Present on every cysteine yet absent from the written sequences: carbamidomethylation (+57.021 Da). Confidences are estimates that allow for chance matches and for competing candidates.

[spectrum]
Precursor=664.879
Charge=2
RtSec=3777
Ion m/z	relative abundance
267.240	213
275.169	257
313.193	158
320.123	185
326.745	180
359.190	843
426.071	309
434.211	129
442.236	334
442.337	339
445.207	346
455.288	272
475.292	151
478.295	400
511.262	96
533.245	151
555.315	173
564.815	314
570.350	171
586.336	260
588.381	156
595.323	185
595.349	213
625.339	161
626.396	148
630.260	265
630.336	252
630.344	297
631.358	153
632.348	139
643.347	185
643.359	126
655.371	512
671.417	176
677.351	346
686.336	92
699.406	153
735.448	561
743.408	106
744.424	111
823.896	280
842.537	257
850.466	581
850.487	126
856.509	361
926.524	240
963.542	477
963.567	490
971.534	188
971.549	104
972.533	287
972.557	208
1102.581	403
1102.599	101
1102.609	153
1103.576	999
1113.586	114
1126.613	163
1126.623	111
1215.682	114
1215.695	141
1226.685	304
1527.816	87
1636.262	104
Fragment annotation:
m/z 359.190: y(3)+
m/z 1102.581: y(10)+
m/z 856.509: y(8)+
m/z 630.344: y(6)+
m/z 971.534: y(9)+
m/z 671.417: a(6)+
m/z 555.315: y(5)-H2O+
m/z 699.406: b(6)+
Peptide call: LLMDLLGLTPDK, 99%
Mods: none | Calculated mass: 1327.7421 Da | Source protein: Metal-dependent carboxypeptidase (NEF87_003064, A0ABY6HTE0) | Observed mass: 1327.743 Da

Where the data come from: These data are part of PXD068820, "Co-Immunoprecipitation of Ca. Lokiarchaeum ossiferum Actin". Organism of origin: Candidatus Lokiarchaeum ossiferum. Experimental condition: material: formaldehyde-crosslinked cell lysate; treatment: IgG beads (control); extract: immunoprecipitation, on-bead digest. Proteins were digested with trypsin. MS/MS acquired on timsTOF HT.